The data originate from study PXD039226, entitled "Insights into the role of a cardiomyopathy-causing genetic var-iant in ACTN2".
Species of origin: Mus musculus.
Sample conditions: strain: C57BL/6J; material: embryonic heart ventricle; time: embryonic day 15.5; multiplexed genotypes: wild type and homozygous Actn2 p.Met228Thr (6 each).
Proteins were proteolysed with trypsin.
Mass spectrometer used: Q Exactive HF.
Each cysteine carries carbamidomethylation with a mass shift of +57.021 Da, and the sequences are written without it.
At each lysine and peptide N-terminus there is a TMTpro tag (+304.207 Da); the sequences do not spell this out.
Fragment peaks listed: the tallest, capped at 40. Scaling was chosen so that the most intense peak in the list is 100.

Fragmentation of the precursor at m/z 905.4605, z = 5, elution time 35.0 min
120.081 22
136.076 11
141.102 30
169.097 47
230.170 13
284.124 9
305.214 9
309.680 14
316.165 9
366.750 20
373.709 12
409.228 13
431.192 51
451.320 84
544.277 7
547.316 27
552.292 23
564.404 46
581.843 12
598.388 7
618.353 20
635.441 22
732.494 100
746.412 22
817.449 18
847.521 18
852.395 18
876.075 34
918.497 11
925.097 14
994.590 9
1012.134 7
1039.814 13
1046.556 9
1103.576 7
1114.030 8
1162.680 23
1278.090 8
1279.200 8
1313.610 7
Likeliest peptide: GGQAQATQGYLEDEHAGAHAEEAFFNTILPAFDPALK
Match confidence: 99%
Formula: C191[13C]14H306N48[15N]4O63 | Calculated mass: 4522.2690 Da | Explained intensity: 86% | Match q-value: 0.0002 | Taxon: Mus musculus
Identified fragments: 732.49 -> y4; 451.32 -> y1; 431.19 -> PAFD internal; 169.10 -> PA internal; 564.40 -> y2; 876.08 -> b23³⁺; 141.10 -> PA-CO internal; 547.32 -> b3; 1162.68 -> y8; 120.08 -> F immonium; 746.41 -> b5; 635.44 -> y3; 366.75 -> y4²⁺; 618.35 -> b4; 847.52 -> y5; 817.45 -> b6; 852.40 -> b22³⁺; 925.10 -> b24³⁺; 581.84 -> y8²⁺; 918.50 -> b7; 136.08 -> Y immonium; 305.21 -> tag ion; 316.17 -> PAF internal; 284.12 -> DPA internal; 994.59 -> y6; 1046.56 -> b8; 1278.09 -> b22²⁺; 1012.13 -> b26³⁺; 1103.58 -> b9; 1313.61 -> b23²⁺